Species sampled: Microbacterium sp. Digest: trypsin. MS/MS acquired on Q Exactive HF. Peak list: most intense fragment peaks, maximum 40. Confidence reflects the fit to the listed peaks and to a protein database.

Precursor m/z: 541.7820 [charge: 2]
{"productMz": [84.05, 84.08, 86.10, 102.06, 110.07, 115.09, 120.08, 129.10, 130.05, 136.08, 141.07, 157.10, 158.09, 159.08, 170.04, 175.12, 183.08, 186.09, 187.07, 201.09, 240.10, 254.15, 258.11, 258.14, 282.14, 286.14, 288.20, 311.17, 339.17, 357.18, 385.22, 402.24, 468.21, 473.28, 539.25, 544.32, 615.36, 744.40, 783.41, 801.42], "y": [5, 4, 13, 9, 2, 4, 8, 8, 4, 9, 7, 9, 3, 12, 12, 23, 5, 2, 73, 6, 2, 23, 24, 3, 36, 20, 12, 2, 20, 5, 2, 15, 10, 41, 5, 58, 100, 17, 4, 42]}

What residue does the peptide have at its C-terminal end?
R, that is, arginine.

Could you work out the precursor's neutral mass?
Neutral mass = 2 × (m/z − 1.00728) = 1081.549 Da.

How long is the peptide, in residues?
Peptide length = 11 residues.

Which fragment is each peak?
a1 84.05, L/I immonium 86.10, E immonium 102.06, int(VG-CO) 129.10, int(VG) 157.10, y1-NH3 158.09, int(GE-CO) 159.08, y1 175.12, b2 183.08, int(AN) 186.09, int(GE) 187.07, int(EA) 201.09, int(GEA-H2O) 240.10, a3 254.15, int(GEA) 258.11, b3 282.14, int(VGE) 286.14, y2 288.20, a4 311.17, b4 339.17, int(AVGE) 357.18, y3-NH3 385.22, y3 402.24, b5 468.21, y4 473.28, b6 539.25, y5 544.32, y6 615.36, y7 744.40, y8-H2O 783.41, y8 801.42

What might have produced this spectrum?
[-17.0265]-QAVGEAAANIR (secure)

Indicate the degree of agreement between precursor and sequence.
Theory gives m/z 541.7831; the error is then -2.0 ppm.

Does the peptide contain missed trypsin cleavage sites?
Missed cleavages: none.